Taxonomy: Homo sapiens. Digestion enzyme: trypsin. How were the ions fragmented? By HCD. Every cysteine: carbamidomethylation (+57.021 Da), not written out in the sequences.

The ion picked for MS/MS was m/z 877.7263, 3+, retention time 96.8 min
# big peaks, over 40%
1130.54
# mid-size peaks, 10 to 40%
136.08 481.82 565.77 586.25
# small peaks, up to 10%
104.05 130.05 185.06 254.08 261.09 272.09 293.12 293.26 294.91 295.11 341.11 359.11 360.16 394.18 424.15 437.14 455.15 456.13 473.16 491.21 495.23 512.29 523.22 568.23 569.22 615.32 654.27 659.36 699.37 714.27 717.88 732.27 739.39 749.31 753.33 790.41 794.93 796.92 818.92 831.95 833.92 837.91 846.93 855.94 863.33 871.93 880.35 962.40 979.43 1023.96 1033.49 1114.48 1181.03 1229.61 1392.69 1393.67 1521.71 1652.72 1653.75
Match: [+42.0106]-DNSNLYMVMEYVPGGEMFSHLR
Est. probability: 0.99
Modifications: acetylation on the N-terminus | Calculated monoisotopic mass: 2630.1604 Da | Precursor mass error: -1.3 ppm | Cleavages seen: 15 of 21
Marked peaks: 104.05 -> immonium M; 130.05 -> a_1; 136.08 -> immonium Y; 254.08 -> b_2-18; 261.09 -> int. ME; 272.09 -> b_2; 295.11 -> int. YM; 341.11 -> b_3-18; 359.11 -> b_3; 360.16 -> int. VME; 394.18 -> int. YMV; 424.15 -> int. MEY; 455.15 -> b_4-18; 456.13 -> b_4-17; 473.16 -> b_4; 512.29 -> y_4; 523.22 -> int. VMEY; 565.77 -> y_10^2+; 568.23 -> b_5-18; 569.22 -> b_5-17; 586.25 -> b_5; 615.32 -> y_11^2+; 659.36 -> y_5; 732.27 -> b_6-17; 749.31 -> b_6; 790.41 -> y_6; 863.33 -> b_7-17; 880.35 -> b_7; 962.40 -> b_8-17; 979.43 -> b_8; 1033.49 -> y_9; 1130.54 -> y_10; 1229.61 -> y_11; 1392.69 -> y_12; 1521.71 -> y_13